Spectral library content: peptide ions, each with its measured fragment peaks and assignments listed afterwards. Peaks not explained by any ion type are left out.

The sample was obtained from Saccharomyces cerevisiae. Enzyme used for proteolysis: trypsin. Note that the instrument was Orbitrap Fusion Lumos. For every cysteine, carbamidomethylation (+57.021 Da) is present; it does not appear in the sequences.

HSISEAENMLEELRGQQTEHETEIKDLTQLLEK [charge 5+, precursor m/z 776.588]
110.071 346 H immonium
129.102 389 y1-H2O+
147.113 258 y1+
173.128 190 SI-CO internal
201.123 185 SI internal
215.138 177 LT internal
225.098 504 b2+
258.144 136 y2-H2O+
276.154 151 y2+
389.238 179 y3+
425.214 151 b4+
500.213 123 b9++
554.258 299 b5+
625.295 517 b6+
731.432 305 y6+
736.328 144 b7-H2O+
754.335 595 b7+
773.188 277 parent-NH3^5
773.385 346 parent-NH3^5 isotope
773.580 399 parent-NH3^5 2nd isotope
773.785 398 parent-NH3^5 3rd isotope
837.115 149 y21+++
844.513 281 y7+
848.961 225 y14++
868.378 978 b8+
880.128 231 y22+++
893.734 230 b23+++
923.142 999 y23+++
955.492 160 y16-NH3++
959.541 676 y8+
960.836 900 y24+++
999.418 469 b9+
1004.513 351 y25+++
1042.533 306 y26+++
1087.629 170 y9+
Confidence: 99%

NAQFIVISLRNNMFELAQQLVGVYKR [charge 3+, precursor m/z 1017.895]
120.081 237 F immonium
136.076 211 Y immonium
158.092 124 a2+
173.128 119 IS-CO internal
175.119 424 y1+
186.087 154 b2+
201.123 146 IS internal
215.139 136 EL-CO internal
242.150 116 QL internal
243.134 109 EL internal
276.134 105 QF internal
297.119 109 b3-NH3+
314.146 647 b3+
461.214 431 b4+
466.277 193 y3+
574.299 210 b5+
622.368 470 y5+
656.342 101 b6-NH3+
673.370 126 b6+
721.436 502 y6+
834.520 362 y7+
962.580 448 y8+
1033.552 123 y17++
1073.608 91 y9-NH3+
1090.097 118 y18++
1090.638 565 y9+
1133.610 485 y19++
1161.677 488 y10+
1181.637 85 y20-NH3++
1190.153 592 y20++
1231.176 97 y21-NH3++
1239.688 999 y21++
1274.764 245 y11+
1296.228 740 y22++
1361.255 95 y23-NH3++
1369.762 798 y23++
1403.793 117 y12+
1501.801 93 b13+
1648.859 85 b14+
Confidence: 99%

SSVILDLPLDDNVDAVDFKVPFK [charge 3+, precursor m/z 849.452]
120.081 42 F immonium
129.102 62 y1-H2O+
147.113 46 y1+
175.071 48 b2+
183.149 66 LP-CO internal
185.165 61 VI-CO internal
201.123 58 LD-CO internal
211.144 47 LP internal
213.160 45 VI internal
227.175 46 IL internal
229.118 62 LD internal
245.128 44 PF internal
256.129 599 b3-H2O+
274.140 322 b3+
294.181 48 y2+
326.171 144 DLP internal
342.202 221 ILD internal
359.229 96 a4+
369.213 77 b4-H2O+
387.224 254 b4+
391.234 711 y3+
441.198 118 PLDD internal
441.271 39 VILD internal
455.286 44 ILDL internal
482.298 42 b5-H2O+
490.303 139 y4+
500.309 63 b5+
597.325 74 b6-H2O+
615.335 103 b6+
618.398 42 y5+
654.310 106 PLDDNV internal
765.466 142 y6+
804.900 63 y14++
880.496 145 y7+
900.963 77 y16-H2O++
901.459 105 y16-NH3++
909.968 999 y16++
966.511 179 y17++
979.563 71 y8+
1024.023 126 y18++
1050.600 130 y9+
1080.568 109 y19++
1165.627 248 y10+
1264.697 63 y11+
1378.741 62 y12+
1493.763 59 y13+
1608.789 78 y14+
1818.931 55 y16+
Confidence: 99%

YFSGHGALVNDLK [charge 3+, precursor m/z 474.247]
110.071 215 H immonium
120.081 263 F immonium
129.102 166 y1-H2O+
130.086 109 y1-NH3+
136.076 999 Y immonium
147.113 238 y1+
195.088 57 GH internal
201.123 154 DL-CO internal
229.118 71 DL internal
260.197 381 y2+
282.119 86 SGH internal
283.144 367 a2+
429.188 47 FSGH internal
483.771 183 y9++
489.268 134 y4+
512.282 67 y10++
555.799 297 y11++
588.337 129 y5+
620.327 59 y12-H2O++
629.333 222 y12++
701.419 132 y6+
772.458 91 y7+
812.452 645 y8-NH3+
829.476 397 y8+
833.391 67 b8+
Confidence: 99%

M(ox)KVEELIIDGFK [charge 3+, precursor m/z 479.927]
120.081 134 F immonium
129.102 74 y1-H2O+
130.086 34 y1-NH3+
147.113 119 y1+
199.180 104 LI-CO internal
201.123 31 VE-CO internal
227.175 37 LI internal
229.119 44 VE internal
276.137 56 b2+
286.140 74 IDG internal
290.160 31 y5++
294.182 59 y2+
320.124 29 DGF internal
346.703 27 y6++
351.202 330 y3+
358.160 33 VEE internal
375.206 53 b3+
433.207 36 IDGF internal
448.218 27 y4-H2O+
466.230 460 y4+
471.244 41 VEEL internal
486.234 26 b4-H2O+
504.250 53 b4+
561.305 45 y5-H2O+
569.292 37 b5-CH4SO+
579.314 999 y5+
615.281 57 b5-H2O+
633.292 387 b5+
682.378 105 b6-CH4SO+
692.398 481 y6+
718.380 47 a6+
728.364 96 b6-H2O+
746.376 614 b6+
795.462 25 b7-CH4SO+
805.483 76 y7+
859.459 105 b7+
Confidence: 99%